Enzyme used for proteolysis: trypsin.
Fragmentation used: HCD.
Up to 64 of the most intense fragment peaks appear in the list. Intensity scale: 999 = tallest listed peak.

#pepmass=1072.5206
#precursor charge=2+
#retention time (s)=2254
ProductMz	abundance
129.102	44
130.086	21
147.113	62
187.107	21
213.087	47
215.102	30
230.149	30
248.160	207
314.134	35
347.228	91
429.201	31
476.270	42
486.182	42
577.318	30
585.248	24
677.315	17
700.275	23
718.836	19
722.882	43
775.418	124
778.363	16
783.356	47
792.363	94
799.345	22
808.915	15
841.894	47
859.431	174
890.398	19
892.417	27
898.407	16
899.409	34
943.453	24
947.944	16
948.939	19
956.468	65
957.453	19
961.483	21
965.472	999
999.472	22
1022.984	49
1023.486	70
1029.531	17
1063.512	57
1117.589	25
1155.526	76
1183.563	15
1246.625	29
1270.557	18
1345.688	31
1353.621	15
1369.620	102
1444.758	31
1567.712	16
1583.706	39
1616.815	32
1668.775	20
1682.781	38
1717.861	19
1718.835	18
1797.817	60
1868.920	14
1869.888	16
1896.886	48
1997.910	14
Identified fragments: 147.11 y1 | 248.16 y2 | 347.23 y3 | 476.27 y4 | 577.32 y5 | 775.42 y7 | 961.48 y9 | 1117.59 y10 | 1246.63 y11 | 1345.69 y12 | 1444.76 y13 | 722.88 y13^2 | 1616.82 y15 | 808.92 y15^2 | 1717.86 y16 | 859.43 y16^2 | 965.47 y18^2 | 1022.98 y19^2 | 215.10 b2 | 585.25 b6 | 700.28 b7 | 799.35 b8 | 898.41 b9 | 1183.56 b11 | 1369.62 b13 | 1567.71 b15 | 1668.78 b16 | 1797.82 b17 | 899.41 b17^2 | 1896.89 b18 | 948.94 b18^2 | 1997.91 b19 | 999.47 b19^2 | 129.10 y1-H2O | 130.09 y1-NH3 | 230.15 y2-H2O | 956.47 y18-H2O^2 | 890.40 b17-H2O^2 | 187.11 a2 | 1063.51 precursor-H2O^2 | 213.09 internal DP | 314.13 internal PDT | 486.18 internal PDTGD | 1023.49 y19^2 iso1
Candidates, best first:
  VDPDTGDVVERGEPTTEVTK, probability 99%
Elemental formula: C89H146N24O37
Bonds covered: 16 of 19
Precursor neutral mass: 2143.027 Da
Stretches of unproven order: P3-D4, G12-E13, P14-T15